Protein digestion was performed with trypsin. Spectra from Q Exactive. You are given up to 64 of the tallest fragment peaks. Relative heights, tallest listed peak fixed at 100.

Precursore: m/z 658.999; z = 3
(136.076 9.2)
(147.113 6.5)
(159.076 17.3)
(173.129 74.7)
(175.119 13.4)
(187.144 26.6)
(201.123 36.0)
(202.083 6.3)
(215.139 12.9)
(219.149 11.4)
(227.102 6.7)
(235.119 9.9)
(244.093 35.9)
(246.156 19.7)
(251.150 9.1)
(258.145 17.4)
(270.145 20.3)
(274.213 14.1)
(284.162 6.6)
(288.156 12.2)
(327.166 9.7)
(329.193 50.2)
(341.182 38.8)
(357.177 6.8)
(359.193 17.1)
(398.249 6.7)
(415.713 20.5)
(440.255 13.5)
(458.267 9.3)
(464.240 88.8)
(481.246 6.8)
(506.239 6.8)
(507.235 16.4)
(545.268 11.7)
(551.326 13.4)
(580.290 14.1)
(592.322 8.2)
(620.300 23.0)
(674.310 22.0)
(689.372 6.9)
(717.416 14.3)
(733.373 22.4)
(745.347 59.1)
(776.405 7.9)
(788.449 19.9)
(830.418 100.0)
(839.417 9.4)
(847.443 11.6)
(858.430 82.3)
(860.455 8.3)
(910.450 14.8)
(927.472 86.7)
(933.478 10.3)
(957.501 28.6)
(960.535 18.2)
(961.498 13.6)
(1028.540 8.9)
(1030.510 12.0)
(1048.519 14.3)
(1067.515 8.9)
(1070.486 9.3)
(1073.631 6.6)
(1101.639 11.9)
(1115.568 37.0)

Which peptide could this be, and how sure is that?
ASNPHILNNSPPLNMEAR 99%

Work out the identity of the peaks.
y7	830.418
y8 2+	464.240
y8	927.472
y6	733.373
y7 2+	415.713
y2	246.156
b2	159.076
b5	507.235
y8-NH3	910.450
b10	1048.519
y1	175.119
b10-H2O	1030.510
b8	847.443
internal PHILNN	689.372
b9 2+	481.246
y4	506.239
Likely co-fragmented peptide: SISAVIAETDGPR, 2+, precursor 658.35. Ions: b2 201.123, b3 288.156, y3 329.193, b4 359.193, y5 545.268, y6 674.310, y7 745.347, y8 858.430, y9 957.501, y10 1028.540, y11 1115.568